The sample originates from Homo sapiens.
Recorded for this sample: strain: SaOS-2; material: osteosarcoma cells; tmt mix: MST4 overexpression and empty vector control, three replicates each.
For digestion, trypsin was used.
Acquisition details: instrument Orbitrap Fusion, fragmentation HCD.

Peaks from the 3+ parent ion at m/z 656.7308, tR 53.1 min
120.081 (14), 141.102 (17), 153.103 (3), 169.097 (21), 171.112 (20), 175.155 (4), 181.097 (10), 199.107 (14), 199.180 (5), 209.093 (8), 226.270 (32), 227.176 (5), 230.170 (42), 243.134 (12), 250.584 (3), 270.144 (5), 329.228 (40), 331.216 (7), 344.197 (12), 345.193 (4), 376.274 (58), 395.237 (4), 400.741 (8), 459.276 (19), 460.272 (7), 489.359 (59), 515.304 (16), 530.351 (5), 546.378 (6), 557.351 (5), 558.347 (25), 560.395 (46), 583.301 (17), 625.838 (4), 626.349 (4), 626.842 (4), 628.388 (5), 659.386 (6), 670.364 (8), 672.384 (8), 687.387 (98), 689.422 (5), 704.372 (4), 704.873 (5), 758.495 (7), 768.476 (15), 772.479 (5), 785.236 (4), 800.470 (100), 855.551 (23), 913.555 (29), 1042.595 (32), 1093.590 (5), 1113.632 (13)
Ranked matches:
- (tmt)-TQVELLEAPTPALK(tmt) [99%]
PTMs: a TMT 6/10/11-plex tag on the N-terminus and a TMT 6/10/11-plex tag on K14
Calculated monoisotopic mass: 1967.1709 Da
Error: -0.2 ppm
Backbone bonds with an ion: 13 of 13
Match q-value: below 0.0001
Neutral mass: 1967.171 Da
Fragment annotation: y1 376.274; y2 489.359; y3 560.395; y4^2 329.228; y5 758.495; y6 855.551; b1 331.216; b2 459.276; b3 558.347; b4 687.387; b5 800.470; b6 913.555; b7 1042.595; b8 1113.632; b4-NH3 670.364; a3 530.351; a4 659.386; a5 772.479; int(AP-CO) 141.102; int(AP) 169.097; int(PT-CO) 171.112; int(PT-H2O) 181.097; int(PT) 199.107; int(LL-CO) 199.180; int(LL) 227.176; int(EL) 243.134; int(APT) 270.144; tag ion 230.170